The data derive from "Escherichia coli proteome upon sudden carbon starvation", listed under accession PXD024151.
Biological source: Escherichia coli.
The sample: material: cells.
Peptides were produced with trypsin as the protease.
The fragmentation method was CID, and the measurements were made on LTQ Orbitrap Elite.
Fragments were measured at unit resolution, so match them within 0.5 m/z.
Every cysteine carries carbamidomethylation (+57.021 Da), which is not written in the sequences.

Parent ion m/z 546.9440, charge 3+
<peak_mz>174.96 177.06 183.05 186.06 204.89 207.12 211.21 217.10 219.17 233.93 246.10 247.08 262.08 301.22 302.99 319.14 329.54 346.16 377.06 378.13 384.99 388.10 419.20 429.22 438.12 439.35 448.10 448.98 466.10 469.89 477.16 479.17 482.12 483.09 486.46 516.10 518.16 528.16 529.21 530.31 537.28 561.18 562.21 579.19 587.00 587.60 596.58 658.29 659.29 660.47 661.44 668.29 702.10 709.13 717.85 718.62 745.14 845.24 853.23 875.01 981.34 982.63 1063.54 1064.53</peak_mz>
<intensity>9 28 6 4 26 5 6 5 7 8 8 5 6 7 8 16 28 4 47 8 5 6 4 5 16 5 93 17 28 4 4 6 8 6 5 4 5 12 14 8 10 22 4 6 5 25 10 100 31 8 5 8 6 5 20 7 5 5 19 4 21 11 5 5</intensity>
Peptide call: GFNFSDGKQPLAMAR (confident)
Modifications: none
Formula: C72H111N21O21S
Error: +7.2 ppm
Cleavages seen: 12 of 14
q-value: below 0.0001
Organism: Escherichia coli
Observed mass: 1637.810 Da
Annotation:
m/z 174.96: y1
m/z 177.06: a2
m/z 204.89: b2
m/z 246.10: y2
m/z 319.14: b3
m/z 329.54: y6(2+)
m/z 377.06: y3
m/z 378.13: y3+i
m/z 438.12: a4
m/z 448.10: y4
m/z 448.98: y4+i
m/z 466.10: b4
m/z 482.12: b9-H2O(2+)
m/z 528.16: y14(3+)
m/z 561.18: y5
m/z 562.21: y5+i
m/z 596.58: b11(2+)
m/z 658.29: y6
m/z 659.29: y6+i
m/z 668.29: b6
m/z 717.85: y13(2+)
m/z 853.23: b8
m/z 981.34: b9